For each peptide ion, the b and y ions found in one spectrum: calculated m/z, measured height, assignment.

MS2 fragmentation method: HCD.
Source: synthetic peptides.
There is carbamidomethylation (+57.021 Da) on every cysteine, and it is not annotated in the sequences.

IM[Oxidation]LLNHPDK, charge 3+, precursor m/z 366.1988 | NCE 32
147.11 330 y1
180.10 999 y3^2+
248.63 30 y4^2+
261.13 250 b2
262.14 360 y2
305.65 30 y5^2+
359.19 929 y3
362.19 60 y6^2+
374.21 150 b3
418.73 50 y7^2+
496.25 130 y4
610.29 240 y5
723.38 300 y6
836.46 60 y7

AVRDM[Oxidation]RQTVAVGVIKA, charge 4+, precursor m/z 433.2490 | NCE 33
171.11 30 b2
215.65 20 y4^2+
218.15 390 y2
291.82 20 b7^3+
293.70 20 y6^2+
325.50 50 b8^3+
331.23 290 y3
373.19 30 b6^2+
430.30 60 y4
437.22 60 b7^2+
442.24 160 b4
487.32 539 y5
487.75 400 b8^2+
537.28 480 b9^2+
572.80 999 b10^2+
586.39 60 y6
622.33 50 b11^2+
650.84 90 b12^2+
657.43 30 y7

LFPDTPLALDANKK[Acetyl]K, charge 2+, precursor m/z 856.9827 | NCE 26
261.16 30 b2
317.22 20 y2
570.34 60 y10^2+
574.29 20 b5
620.87 100 y11^2+
630.39 20 y5
726.91 999 y13^2+
745.42 30 y6
800.44 70 y14^2+
858.50 30 y7
929.54 30 y8
1042.63 10 y9
1139.68 150 y10
1240.73 20 y11
1355.75 10 y12
1452.81 70 y13

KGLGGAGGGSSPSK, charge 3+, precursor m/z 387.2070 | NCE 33
147.11 270 y1
166.10 50 y3^2+
186.12 40 b2
209.62 30 y4^2+
234.14 250 y2
242.65 30 b6^2+
253.13 30 y5^2+
271.16 50 b7^2+
281.65 10 y6^2+
299.21 40 b3
299.67 10 b8^2+
310.16 20 y7^2+
331.20 999 y3
356.23 60 b4
413.25 669 b5
418.23 370 y4
484.29 420 b6
505.26 270 y5
507.25 30 b13^2+
541.31 250 b7
562.28 380 y6
598.33 80 b8
619.30 230 y7
655.35 60 b9
676.33 210 y8
742.38 20 b10

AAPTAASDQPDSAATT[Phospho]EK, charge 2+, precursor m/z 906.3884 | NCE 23
147.11 20 y1
276.16 20 y2
341.18 40 b4
412.22 90 b5
457.17 30 y3
483.26 130 b6
558.22 30 y4
570.29 50 b7
629.25 40 y5
685.32 50 b8
700.29 20 y6
736.30 10 y14^2+
787.32 40 y7
813.37 170 b9
835.35 999 y16^2+
870.87 20 y17^2+
999.40 280 y9
1025.45 20 b11
1112.49 20 b12
1127.46 40 y10
1183.52 20 b13
1242.49 70 y11
1254.56 30 b14
1329.52 150 y12
1355.61 20 b15
1400.56 100 y13
1471.59 20 y14
1572.64 10 y15

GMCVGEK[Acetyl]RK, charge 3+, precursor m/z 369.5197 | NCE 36
147.11 40 y1
189.07 50 b2
237.16 70 y3^2+
301.68 20 y4^2+
303.21 60 y2
330.20 290 y5^2+
379.73 100 y6^2+
459.74 50 y7^2+
473.32 340 y3
602.36 80 y4
659.38 999 y5
758.45 110 y6

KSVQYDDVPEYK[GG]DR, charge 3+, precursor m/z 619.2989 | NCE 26
175.12 20 y1
290.15 20 y2
315.20 10 b3
348.18 20 y4^2+
418.69 30 b7^2+
443.26 30 b4
461.22 999 y6^2+
510.76 30 y7^2+
532.28 60 y3
581.27 10 b10^2+
606.32 20 b5
695.35 140 y4
721.35 30 b6
824.39 100 y5
836.38 320 b7
921.44 340 y6
935.45 240 b8
1161.54 10 b10